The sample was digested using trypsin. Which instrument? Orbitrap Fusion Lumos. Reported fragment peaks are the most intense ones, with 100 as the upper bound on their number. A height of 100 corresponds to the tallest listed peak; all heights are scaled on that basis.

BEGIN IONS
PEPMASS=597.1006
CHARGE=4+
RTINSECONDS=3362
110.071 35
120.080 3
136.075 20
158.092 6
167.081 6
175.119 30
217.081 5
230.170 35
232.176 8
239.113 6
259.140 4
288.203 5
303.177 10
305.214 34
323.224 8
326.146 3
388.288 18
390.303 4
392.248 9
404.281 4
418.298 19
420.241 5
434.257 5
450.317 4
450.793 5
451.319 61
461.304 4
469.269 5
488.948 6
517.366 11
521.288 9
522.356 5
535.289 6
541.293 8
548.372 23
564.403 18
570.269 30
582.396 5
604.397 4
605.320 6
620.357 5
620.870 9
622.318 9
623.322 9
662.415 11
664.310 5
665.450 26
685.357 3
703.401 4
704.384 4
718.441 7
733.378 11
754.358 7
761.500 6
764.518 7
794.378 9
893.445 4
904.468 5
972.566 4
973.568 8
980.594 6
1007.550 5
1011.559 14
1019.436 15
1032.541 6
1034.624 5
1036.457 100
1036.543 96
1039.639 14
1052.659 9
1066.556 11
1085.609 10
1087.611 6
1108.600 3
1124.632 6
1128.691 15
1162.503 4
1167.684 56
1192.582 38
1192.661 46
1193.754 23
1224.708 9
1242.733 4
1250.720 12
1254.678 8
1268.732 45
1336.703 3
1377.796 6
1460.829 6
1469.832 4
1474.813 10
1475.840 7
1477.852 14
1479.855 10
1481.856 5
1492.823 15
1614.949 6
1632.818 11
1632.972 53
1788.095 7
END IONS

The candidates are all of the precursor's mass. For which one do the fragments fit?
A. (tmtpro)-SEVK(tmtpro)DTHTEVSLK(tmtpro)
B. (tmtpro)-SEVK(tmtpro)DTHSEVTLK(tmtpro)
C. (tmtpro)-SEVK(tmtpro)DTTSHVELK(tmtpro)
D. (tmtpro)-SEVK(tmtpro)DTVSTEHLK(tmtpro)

Candidate B: (tmtpro)-SEVK(tmtpro)DTHSEVTLK(tmtpro).

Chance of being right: 0.99
Fragment matches:
immonium H: 110.071
whole tag: 305.214
int THS: 326.146
b1: 392.248
y1: 451.319
b7^3: 469.269
b2: 521.288
b9^3: 541.293
y2: 564.403
b3: 620.357
y3: 665.450
b7^2: 703.401
y4: 764.518
y6: 980.594
b4: 1052.659
b5: 1167.684
b6-18: 1250.720
b6: 1268.732
b8-18: 1474.813
b8: 1492.823